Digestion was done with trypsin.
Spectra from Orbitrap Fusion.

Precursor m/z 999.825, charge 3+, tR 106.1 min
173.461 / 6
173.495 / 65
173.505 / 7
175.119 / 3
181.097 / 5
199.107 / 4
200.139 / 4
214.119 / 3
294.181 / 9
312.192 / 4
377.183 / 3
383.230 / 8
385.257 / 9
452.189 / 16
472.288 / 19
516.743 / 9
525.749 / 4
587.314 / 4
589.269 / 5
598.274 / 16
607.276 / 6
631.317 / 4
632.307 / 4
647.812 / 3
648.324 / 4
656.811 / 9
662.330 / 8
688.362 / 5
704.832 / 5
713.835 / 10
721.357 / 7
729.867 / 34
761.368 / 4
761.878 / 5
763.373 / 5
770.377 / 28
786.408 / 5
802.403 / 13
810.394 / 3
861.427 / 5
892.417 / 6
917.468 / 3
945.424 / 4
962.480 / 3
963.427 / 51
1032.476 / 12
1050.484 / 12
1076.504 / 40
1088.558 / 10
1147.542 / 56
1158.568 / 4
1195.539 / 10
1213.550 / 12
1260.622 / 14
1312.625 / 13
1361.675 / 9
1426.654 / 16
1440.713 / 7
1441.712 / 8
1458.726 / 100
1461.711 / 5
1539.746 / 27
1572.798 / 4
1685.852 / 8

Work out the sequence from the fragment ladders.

The precursor's neutral mass is 2996.453 Da, given m/z 999.825 and charge 3+.

Beginning at water plus a proton (19.018), read the y ions from the C-terminus:
y1 175.119: +156.101 = R
y3 385.257: +210.138 = maybe L/I + P; order not shown
y4 472.288: +87.031 = S
y5 587.314: +115.026 = D
y6 688.362: +101.048 = T
y7 802.403: +114.041 = N
y8 963.427: +161.024 = C(+58.01)
y9 1076.504: +113.077 = L/I
y10 1147.542: +71.038 = A
y11 1260.622: +113.080 = L/I
y12 1361.675: +101.053 = T
y13 1458.726: +97.051 = P
y15 1685.852: +227.126 = maybe A + R, or L/I + N, or Q + V; order not shown
Step from the last y ion to MH+: 1311.61 = a gap, left open

The b-ion series, read from the N-terminus, with a start of 1.007 (one proton):
b ion 452.189: +451.182 = a gap, left open
b ion 662.330: +210.141 = maybe L/I + P; order not shown
b ion 763.373: +101.043 = T
b ion 892.417: +129.044 = E
b ion 1050.484: +158.067 = maybe A + S, or G + T; order not shown
b ion 1213.550: +163.066 = Y
b ion 1312.625: +99.075 = V
b ion 1426.654: +114.029 = N
b ion 1539.746: +113.092 = L/I

These singly charged ions give only part of the sequence: (451.182 Da)(210.141 Da)TE(158.067 Da)YVNLPTLALC[Carboxymethyl]NTDS(210.138 Da)R. L stands for leucine or isoleucine, which have the same mass.

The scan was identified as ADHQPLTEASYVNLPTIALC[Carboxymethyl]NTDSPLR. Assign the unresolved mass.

451.182 = ADHQ (calculated 451.182)
210.141 = PL (calculated 210.137)
158.067 = AS (calculated 158.069)
210.138 = PL (calculated 210.137)
Total: 2996.455 Da calculated, 2996.453 Da from the precursor.

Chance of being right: 0.99
Peak labels: 175.12 (y1); 181.10 (int(PT-H2O)); 199.11 (int(PT)); 214.12 (int(VN)); 294.18 (int(PLT-H2O)); 312.19 (int(PLT)); 377.18 (int(YVN)); 383.23 (int(PTIA)); 385.26 (y3); 452.19 (b4); 472.29 (y4); 516.74 (b10-H2O(2+)); 525.75 (b10(2+)); 587.31 (y5); 598.27 (b11-H2O(2+)); 607.28 (b11(2+)); 647.81 (b12-H2O(2+)); 656.81 (b12(2+)); 662.33 (b6); 688.36 (y6); 704.83 (b13-H2O(2+)); 713.84 (b13(2+)); 721.36 (y13-NH3(2+)); 729.87 (y13(2+)); 761.37 (b14-H2O(2+)); 763.37 (b7); 770.38 (b14(2+)); 786.41 (y14(2+)); 802.40 (y7); 810.39 (b15-NH3(2+)); 892.42 (b8); 963.43 (y8); 1032.48 (b10-H2O); 1050.48 (b10); 1076.50 (y9); 1147.54 (y10); 1195.54 (b11-H2O); 1213.55 (b11); 1260.62 (y11); 1312.63 (b12); 1361.68 (y12); 1426.65 (b13); 1440.71 (y13-H2O); 1441.71 (y13-NH3); 1458.73 (y13); 1539.75 (b14); 1685.85 (y15)